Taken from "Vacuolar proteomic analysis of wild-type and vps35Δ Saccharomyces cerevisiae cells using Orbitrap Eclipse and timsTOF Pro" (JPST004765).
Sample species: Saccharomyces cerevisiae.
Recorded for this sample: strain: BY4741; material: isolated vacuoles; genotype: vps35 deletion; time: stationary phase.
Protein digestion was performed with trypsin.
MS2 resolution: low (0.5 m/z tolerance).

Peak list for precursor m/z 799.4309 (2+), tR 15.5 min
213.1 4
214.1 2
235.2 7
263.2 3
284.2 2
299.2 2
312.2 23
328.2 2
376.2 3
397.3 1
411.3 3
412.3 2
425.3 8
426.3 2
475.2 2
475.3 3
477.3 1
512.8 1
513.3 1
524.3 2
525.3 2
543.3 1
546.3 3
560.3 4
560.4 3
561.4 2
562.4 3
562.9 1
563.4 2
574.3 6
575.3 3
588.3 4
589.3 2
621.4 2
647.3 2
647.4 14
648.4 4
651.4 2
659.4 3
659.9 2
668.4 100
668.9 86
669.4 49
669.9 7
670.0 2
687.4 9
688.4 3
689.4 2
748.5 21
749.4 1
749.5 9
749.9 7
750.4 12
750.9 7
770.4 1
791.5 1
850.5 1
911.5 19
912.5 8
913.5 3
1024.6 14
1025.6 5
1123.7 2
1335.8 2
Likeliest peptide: VYPDVLYTSK(+57.02)LSR
Conf.: more likely than not
Could also be: none
Precursor neutral mass: 1596.847 Da
Peak labels:
668.4,y11²⁺
748.5,y6
911.5,y7
647.4,y5
1024.6,y8
687.4,b6
912.5,y7 M+1
235.2,a2
749.9,y12²⁺
574.3,b5
1025.6,y8 M+1
560.3,y4
648.4,y5 M+1
562.4,y9²⁺
475.3,b4
263.2,b2
546.3,a5
575.3,b5 M+1
688.4,b6 M+1
1123.7,y9
749.4,y6 M+1
850.5,b7